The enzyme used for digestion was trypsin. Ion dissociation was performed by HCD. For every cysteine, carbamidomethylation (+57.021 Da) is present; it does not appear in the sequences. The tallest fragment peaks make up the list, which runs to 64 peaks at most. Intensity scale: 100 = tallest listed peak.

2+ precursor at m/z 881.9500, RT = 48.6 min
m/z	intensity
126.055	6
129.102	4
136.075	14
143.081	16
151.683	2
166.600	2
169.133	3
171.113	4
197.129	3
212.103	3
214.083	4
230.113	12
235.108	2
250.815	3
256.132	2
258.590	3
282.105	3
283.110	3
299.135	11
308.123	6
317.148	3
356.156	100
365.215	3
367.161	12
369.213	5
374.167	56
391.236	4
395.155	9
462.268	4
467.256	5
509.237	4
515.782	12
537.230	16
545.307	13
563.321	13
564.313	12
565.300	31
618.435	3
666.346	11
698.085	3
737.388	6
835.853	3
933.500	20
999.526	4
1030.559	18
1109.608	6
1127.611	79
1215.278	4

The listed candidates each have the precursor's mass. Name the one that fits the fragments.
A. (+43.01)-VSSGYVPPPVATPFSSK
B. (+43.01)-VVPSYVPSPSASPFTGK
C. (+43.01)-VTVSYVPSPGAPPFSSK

Selected: A, (+43.01)-VSSGYVPPPVATPFSSK. In terms of matched b and y ions, the counts are 14 for A, 1 for B and 2 for C.

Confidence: 90%
Matched peaks:
y5: 565.300
y6: 666.346
y7: 737.388
y9: 933.500
y9++: 467.256
y10: 1030.559
y10++: 515.782
y11: 1127.611
y11++: 564.313
b1: 143.081
b2: 230.113
b3: 317.148
b4: 374.167
b5: 537.230
y1-H2O: 129.102
y11-H2O: 1109.608
b2-H2O: 212.103
b3-H2O: 299.135
b4-H2O: 356.156
a5: 509.237
internal VP-CO: 169.133
internal VA: 171.113
internal VP: 197.129
internal FS: 235.108
internal SGY: 308.123
internal PVAT: 369.213
internal VPPP: 391.236
internal SSGY: 395.155
internal PPPVA: 462.268
internal PPPVAT: 563.321
imm(Y): 136.075